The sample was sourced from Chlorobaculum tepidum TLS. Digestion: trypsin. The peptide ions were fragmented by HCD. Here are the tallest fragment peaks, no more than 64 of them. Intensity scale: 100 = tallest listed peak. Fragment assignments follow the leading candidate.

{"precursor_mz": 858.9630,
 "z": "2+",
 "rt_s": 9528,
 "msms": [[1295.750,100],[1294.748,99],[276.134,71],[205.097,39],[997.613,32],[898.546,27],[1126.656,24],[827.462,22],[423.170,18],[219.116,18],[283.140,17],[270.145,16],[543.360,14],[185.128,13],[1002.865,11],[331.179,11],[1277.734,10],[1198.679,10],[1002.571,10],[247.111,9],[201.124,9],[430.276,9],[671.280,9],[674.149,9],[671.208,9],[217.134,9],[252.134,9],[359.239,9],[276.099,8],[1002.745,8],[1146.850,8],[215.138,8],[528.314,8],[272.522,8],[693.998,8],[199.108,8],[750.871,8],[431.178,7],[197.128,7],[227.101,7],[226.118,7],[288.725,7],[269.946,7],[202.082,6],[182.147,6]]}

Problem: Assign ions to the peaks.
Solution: y3 +LAR 359.239, y4 +A 430.276, y5 +L 543.360, y8 +QNL 898.546, y9 +V 997.613, y10 +E 1126.656, y12 +PA 1294.748, b2 +FG 205.097, b3 +A 276.134, b4 +M(ox) 423.170, LA internal 185.128, GAM(ox) internal 276.099, y12 iso1 1295.750

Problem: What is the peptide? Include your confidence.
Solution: FGAM(ox)PAEVQNLLALAR - 0.99

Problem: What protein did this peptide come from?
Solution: Transcription-repair-coupling factor (mfd, Q8KEN4), residues 1004 to 1019.

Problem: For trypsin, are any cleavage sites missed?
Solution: No.

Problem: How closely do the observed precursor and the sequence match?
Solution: Using the theoretical m/z of 858.9587, one obtains an error of +5.0 ppm.

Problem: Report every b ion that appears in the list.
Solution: b2, b3 and b4.